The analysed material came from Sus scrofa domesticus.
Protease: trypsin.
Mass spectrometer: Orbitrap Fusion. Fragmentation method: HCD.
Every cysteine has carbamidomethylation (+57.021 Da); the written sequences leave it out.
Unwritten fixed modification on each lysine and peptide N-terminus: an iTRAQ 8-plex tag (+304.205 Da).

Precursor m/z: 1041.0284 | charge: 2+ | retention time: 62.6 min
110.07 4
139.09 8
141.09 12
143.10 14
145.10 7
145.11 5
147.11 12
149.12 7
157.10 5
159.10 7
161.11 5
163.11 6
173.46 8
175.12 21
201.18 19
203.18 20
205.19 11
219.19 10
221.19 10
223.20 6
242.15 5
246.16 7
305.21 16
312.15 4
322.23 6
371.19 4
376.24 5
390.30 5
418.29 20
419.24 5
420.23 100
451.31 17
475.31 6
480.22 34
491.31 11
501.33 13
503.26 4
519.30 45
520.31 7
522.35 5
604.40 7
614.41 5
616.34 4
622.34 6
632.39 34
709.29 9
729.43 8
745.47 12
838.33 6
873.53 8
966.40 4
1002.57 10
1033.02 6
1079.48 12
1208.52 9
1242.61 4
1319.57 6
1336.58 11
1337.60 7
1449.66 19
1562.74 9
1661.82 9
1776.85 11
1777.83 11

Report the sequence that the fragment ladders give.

The precursor appears at m/z 1041.0284 with charge 2+; its neutral mass is 2080.042 Da.

y series, read from the C-terminus, starting from water plus a proton (19.018):
y1 175.12: +156.10 = R
y 480.22: +305.10 = residues left unassigned
y 709.29: +229.07 = a gap, perhaps D + N
y 838.33: +129.04 = E
y 966.40: +128.07 = Q
y 1079.48: +113.08 = L/I
y 1208.52: +129.04 = E
y 1336.58: +128.06 = Q
y 1449.66: +113.08 = L/I
y 1562.74: +113.08 = L/I
y 1661.82: +99.08 = V
What remains between the final y ion and the whole peptide (MH+)? 419.23 = D with the terminal +304.21

b ions read from the N-terminal end; the starting point is a proton (1.007):
b1 420.23: +419.22 = D with the terminal +304.21
b2 519.30: +99.07 = V
b3 632.39: +113.09 = L/I
b4 745.47: +113.08 = L/I
b5 873.53: +128.06 = Q
b6 1002.57: +129.04 = E

Sequence with mass gaps: DVLLQELQE<229.07><305.10>R. Read L as L or I.

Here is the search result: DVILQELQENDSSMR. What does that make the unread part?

ND accounts for the 229.07 gap (calc. 229.070).
SSM accounts for the 305.10 gap (calc. 305.105).
The whole peptide comes to 2080.041 Da, against 2080.042 measured.

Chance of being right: 0.99
Interpreted peaks: 420.23 b1; 519.30 b2; 632.39 b3; 480.22 y4; 175.12 y1; 1449.66 y12; 1079.48 y9; 745.47 b4; 491.31 a2; 1336.58 y11; 1002.57 b6; 1208.52 y10; 1661.82 y14; 1562.74 y13; 709.29 y6; 873.53 b5; 604.40 a3; 838.33 y7; 242.15 LQ internal; 966.40 y8; 371.19 LQE internal